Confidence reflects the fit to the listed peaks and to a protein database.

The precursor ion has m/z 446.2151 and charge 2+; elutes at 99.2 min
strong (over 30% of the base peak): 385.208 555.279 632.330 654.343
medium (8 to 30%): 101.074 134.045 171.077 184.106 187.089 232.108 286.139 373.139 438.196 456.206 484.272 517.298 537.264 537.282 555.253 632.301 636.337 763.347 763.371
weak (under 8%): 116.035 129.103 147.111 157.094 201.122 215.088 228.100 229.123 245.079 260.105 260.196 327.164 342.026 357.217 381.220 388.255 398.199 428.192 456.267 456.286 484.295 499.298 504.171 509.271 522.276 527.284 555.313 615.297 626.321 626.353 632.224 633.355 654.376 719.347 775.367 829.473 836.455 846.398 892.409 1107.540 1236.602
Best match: [Carbamidomethyl]-AMDEQLK
Confidence in the match: low, 55%
Other contenders: [Carbamidomethyl]-AMDEQIK (very low, 30%)
Marked peaks (best match): y1-H2O (129.103), y1 (147.111), a2 (232.108), b2 (260.105), y2 (260.196), y3 (388.255), b4 (504.171), y4 (517.298), y5-NH3 (615.297), b5 (632.224), y5 (632.330), y6 (763.371)

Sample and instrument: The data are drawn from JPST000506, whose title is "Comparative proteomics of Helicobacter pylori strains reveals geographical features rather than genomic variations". Experimental condition: organism: Helicobacter pylori. Enzymatic digestion was performed using trypsin.